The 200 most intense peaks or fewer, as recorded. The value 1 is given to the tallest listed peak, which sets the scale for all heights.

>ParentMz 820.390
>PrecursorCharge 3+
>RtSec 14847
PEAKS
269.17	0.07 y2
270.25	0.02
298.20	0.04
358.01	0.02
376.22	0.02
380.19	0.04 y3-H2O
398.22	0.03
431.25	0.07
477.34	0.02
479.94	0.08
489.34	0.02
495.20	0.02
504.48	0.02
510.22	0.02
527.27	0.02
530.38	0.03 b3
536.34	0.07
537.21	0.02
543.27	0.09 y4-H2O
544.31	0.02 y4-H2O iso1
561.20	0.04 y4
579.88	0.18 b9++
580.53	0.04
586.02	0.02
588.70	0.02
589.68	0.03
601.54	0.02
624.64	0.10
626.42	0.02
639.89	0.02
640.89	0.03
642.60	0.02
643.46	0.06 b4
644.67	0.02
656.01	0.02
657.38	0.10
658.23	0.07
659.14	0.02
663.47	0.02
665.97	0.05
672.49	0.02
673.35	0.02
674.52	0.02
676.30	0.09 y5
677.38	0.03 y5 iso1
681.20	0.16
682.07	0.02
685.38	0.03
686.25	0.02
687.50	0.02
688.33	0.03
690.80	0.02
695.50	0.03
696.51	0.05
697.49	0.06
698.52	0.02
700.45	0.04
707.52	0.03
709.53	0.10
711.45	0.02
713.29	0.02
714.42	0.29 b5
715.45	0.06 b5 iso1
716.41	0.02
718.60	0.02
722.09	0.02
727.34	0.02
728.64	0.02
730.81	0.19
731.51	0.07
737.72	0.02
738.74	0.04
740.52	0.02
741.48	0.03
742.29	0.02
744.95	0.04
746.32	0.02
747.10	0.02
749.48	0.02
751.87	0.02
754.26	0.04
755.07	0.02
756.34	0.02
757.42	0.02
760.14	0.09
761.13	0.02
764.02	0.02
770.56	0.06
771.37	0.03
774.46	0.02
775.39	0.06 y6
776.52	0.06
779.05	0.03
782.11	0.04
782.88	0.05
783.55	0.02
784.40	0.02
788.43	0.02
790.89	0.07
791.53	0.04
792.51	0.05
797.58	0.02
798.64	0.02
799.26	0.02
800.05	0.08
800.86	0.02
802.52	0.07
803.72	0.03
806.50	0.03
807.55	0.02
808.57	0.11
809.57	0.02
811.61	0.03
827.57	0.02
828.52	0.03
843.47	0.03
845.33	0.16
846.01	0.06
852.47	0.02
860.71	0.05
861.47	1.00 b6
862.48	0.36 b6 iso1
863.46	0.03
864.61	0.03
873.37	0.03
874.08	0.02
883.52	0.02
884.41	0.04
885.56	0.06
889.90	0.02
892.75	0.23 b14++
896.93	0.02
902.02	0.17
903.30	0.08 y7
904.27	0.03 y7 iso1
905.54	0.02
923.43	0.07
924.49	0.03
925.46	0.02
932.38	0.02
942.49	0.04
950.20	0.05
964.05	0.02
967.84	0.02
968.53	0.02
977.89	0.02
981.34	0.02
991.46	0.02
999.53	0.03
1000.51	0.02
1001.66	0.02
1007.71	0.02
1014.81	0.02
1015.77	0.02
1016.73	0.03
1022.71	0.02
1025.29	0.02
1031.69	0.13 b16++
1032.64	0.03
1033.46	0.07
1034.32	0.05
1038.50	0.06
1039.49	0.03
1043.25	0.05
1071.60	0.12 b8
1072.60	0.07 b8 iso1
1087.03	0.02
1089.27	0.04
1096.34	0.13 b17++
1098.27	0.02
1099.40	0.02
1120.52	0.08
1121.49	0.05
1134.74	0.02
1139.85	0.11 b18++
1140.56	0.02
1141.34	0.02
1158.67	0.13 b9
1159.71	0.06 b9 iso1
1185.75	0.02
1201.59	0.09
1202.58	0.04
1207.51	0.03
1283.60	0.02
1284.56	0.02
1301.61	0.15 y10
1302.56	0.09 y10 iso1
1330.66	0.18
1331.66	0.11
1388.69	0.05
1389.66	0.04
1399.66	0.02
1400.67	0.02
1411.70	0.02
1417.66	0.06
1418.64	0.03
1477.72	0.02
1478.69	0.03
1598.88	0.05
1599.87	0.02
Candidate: (tmt)-GQDLAFPLSPDWQVDYESY (0.99)
Elemental formula: C111[13C]4H160N23[15N]O36
Monoisotopic mass: 2458.1532 Da
Termini: one end was not made by the enzyme
Order taken from the database: G1-D3, P7-L8, P10-W12

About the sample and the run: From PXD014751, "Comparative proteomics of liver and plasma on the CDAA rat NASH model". Species of origin: Rattus norvegicus. The sample: strain: Han Wistar (RjHan:WI); time: 12 weeks on diet; diet: CDAA and CSAA animals mixed in one TMT plex. Enzyme: trypsin. Fragmentation was carried out by CID, with Orbitrap Fusion Lumos as the instrument. Expect fragment mass errors of up to 0.5 m/z.